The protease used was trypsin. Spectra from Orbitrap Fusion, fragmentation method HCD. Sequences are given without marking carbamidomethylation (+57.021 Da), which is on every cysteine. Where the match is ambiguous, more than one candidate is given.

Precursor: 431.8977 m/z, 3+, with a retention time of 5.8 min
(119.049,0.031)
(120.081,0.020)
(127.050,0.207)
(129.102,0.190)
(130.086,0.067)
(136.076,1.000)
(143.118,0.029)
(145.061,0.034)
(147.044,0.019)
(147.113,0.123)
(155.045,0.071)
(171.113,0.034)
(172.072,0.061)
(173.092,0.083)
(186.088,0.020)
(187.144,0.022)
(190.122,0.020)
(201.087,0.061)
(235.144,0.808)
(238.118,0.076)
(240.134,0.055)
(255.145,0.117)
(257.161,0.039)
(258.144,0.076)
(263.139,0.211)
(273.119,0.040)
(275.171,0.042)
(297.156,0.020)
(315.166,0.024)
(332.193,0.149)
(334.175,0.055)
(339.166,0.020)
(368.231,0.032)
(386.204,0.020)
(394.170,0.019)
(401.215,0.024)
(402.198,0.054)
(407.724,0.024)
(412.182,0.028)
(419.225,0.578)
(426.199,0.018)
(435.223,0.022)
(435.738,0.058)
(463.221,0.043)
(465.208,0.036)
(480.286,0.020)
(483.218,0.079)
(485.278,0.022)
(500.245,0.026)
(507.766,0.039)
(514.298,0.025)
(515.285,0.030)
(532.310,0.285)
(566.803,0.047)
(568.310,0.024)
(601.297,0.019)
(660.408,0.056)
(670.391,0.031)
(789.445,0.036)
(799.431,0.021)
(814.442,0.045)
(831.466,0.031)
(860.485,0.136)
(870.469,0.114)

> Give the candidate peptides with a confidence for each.
GNYVAEKISGQK - secure, 99%

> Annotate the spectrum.
136.076 (imm(Y)), 235.144 (internal YV-CO), 419.225 (y4), 532.310 (y5), 263.139 (internal YV), 127.050 (internal SG-H2O), 129.102 (y1-H2O), 332.193 (y3), 860.485 (y8), 147.113 (y1), 173.092 (internal AE-CO), 258.144 (y2-NH3), 155.045 (b2-NH3), 130.086 (y1-NH3), 172.072 (b2), 201.087 (internal AE), 660.408 (y6), 334.175 (internal YVA), 402.198 (y4-NH3), 463.221 (internal YVAE), 275.171 (y2), 273.119 (internal SGQ), 257.161 (y2-H2O), 789.445 (y7), 171.113 (internal VA), 145.061 (internal SG), 515.285 (y5-NH3), 143.118 (internal VA-CO), 514.298 (y5-H2O), 401.215 (y4-H2O), 315.166 (y3-NH3), 386.204 (internal ISGQ), 186.088 (internal GQ)

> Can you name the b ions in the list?
b2.

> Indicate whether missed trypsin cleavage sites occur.
1, located after K7.

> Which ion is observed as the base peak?
m/z 136.076: imm(Y), the immonium ion of tyrosine.

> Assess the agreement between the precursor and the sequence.
theoretical_mz=431.8981; error=-0.9 ppm.